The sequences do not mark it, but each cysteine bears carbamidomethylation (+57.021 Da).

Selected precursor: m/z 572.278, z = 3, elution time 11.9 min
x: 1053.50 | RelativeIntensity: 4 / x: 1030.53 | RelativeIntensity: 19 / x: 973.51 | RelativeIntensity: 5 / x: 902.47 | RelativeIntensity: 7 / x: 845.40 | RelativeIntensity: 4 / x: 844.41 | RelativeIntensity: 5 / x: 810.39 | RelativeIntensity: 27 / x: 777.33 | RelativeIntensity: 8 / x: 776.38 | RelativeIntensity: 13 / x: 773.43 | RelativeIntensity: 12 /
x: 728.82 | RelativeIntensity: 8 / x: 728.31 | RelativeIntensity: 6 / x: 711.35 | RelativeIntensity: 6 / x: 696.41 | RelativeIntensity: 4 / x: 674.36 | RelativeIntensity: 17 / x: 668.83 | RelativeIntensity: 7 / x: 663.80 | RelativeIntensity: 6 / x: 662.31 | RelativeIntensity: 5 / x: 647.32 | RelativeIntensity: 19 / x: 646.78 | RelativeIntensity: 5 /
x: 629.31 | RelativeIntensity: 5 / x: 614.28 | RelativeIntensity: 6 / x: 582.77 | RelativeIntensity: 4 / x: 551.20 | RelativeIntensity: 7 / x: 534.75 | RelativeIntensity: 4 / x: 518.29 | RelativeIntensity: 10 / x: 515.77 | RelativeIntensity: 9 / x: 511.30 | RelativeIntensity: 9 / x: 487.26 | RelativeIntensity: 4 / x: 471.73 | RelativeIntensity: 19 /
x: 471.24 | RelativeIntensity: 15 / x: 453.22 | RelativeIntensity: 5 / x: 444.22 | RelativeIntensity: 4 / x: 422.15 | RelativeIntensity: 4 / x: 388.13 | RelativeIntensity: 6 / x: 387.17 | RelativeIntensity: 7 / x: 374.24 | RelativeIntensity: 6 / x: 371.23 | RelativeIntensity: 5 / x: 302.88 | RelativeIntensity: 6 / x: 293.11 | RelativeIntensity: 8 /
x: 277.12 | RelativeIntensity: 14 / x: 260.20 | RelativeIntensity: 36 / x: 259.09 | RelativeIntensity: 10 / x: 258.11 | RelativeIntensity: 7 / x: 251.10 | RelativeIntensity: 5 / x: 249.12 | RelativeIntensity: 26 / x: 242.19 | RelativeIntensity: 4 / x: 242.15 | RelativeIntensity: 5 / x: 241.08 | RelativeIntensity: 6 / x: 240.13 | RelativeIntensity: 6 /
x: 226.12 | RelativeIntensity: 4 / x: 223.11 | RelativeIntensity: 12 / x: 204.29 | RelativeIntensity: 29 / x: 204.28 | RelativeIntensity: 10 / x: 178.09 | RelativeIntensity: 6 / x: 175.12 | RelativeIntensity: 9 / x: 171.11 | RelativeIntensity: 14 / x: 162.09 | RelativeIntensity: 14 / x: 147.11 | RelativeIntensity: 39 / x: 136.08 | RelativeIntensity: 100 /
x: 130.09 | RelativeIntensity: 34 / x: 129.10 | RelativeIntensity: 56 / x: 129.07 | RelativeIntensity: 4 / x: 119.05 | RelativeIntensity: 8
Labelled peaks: -
Rank 1: unassigned
Measured neutral mass: 1713.812 Da

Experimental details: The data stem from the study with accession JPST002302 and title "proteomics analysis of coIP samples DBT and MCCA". The origin of the sample is Mus musculus. Enzyme used for proteolysis: trypsin. The fragmentation method was HCD, and the measurements were made on Q Exactive.